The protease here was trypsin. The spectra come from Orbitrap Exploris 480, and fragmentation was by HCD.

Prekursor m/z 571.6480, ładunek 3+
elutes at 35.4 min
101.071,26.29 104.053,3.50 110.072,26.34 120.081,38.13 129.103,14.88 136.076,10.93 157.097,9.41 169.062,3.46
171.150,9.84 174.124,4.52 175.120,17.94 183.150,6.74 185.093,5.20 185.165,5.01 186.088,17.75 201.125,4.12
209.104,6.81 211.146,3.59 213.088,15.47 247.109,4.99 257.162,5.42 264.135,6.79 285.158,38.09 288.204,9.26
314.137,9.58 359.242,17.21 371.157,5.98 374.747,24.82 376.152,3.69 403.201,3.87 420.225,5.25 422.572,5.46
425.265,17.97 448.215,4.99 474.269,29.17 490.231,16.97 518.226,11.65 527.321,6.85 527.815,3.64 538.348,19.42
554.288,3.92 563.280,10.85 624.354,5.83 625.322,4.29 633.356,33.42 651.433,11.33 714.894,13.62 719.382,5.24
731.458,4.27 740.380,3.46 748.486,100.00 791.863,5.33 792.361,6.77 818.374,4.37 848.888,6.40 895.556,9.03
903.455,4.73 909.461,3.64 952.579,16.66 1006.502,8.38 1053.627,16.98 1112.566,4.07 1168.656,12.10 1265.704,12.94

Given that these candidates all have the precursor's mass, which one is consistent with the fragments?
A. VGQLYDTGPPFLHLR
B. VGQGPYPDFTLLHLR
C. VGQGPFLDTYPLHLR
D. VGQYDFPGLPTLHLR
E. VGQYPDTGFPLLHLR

E, which is VGQYPDTGFPLLHLR.

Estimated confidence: near certain, 99%
Peak annotations: 175.120 [y1], 288.204 [y2], 425.265 [y3], 538.348 [y4], 651.433 [y5], 748.486 [y6], 374.747 [y6++], 895.556 [y7], 952.579 [y8], 1053.627 [y9], 527.321 [y9++], 1168.656 [y10], 1265.704 [y11], 633.356 [y11++], 714.894 [y12++], 157.097 [b2], 285.158 [b3], 818.374 [b8], 731.458 [y6-NH3], 624.354 [y11-H2O++], 129.103 [a2], 257.162 [a3], 183.150 [PL-CO internal], 185.093 [PD-CO internal], 186.088 [GQ internal], 211.146 [PL internal], 213.088 [PD internal], 314.137 [PDT internal], 371.157 [PDTG internal], 376.152 [YPD internal], 403.201 [TGFP internal], 518.226 [PDTGF internal], 101.071 [immonium Q], 110.072 [immonium H], 120.081 [immonium F], 136.076 [immonium Y]
Probably mixed in: VVAHFEGMLQHMSDNLDALR (4+), giving 359.242 [y3], 474.269 [y4], 740.380 [b7], 903.455 [y8], 1112.566 [b10]